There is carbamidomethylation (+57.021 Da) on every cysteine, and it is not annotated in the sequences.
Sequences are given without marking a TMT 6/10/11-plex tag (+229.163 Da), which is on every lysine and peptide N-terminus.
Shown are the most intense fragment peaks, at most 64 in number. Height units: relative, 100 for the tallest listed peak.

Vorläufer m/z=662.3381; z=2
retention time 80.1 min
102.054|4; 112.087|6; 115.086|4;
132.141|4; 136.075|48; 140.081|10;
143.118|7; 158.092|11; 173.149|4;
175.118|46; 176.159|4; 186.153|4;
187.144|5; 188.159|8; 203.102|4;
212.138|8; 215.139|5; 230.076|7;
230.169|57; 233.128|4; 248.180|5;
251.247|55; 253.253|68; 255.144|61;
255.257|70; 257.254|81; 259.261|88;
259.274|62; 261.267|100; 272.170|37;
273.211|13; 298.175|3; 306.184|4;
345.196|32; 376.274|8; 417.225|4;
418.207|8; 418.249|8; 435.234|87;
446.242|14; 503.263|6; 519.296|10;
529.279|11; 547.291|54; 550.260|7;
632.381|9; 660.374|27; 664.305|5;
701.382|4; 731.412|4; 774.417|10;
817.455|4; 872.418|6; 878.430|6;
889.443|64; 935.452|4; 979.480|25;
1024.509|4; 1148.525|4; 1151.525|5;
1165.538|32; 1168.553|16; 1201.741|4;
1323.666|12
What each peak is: 175.118: y1 +R, 272.170: y2 +P, 435.234: y3 +Y, 550.260: y4 +D, 664.305: y5 +N, 878.430: y7 +TI, 979.480: y8 +T, 345.196: b1 +D, 446.242: b2 +T, 547.291: b3 +T, 660.374: b4 +I, 774.417: b5 +N, 889.443: b6 +D, 158.092: y1-NH3, 255.144: y2-NH3, 417.225: y3-H2O, 418.207: y3-NH3, 529.279: b3-H2O, 872.418: b6-NH3, 418.249: a2, 519.296: a3, 632.381: a4, 1323.666: prec, 187.144: internal TI-CO, 203.102: internal TT, 215.139: internal TI, 230.076: internal ND, 112.087: imm(R-NH3), 136.075: imm(Y), 230.169: intact tag
Possible peptides:
- DTTINDYPR (prob. 99%)
Elemental formula: C54[13C]4H91N14[15N]O20 | Monoisotopic mass: 1322.6669 Da

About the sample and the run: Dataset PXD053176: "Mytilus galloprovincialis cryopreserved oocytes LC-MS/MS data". The origin of the sample is Mytilus galloprovincialis. Sample conditions: material: oocytes; multiplexed conditions: seawater control, DMSO 1.5 M, ethylene glycol 1.5 M, each cryoprotectant with flash freezing or monitored slow freezing; fraction: 1. The proteins had been digested by trypsin. Spectrometer: LTQ Orbitrap Elite.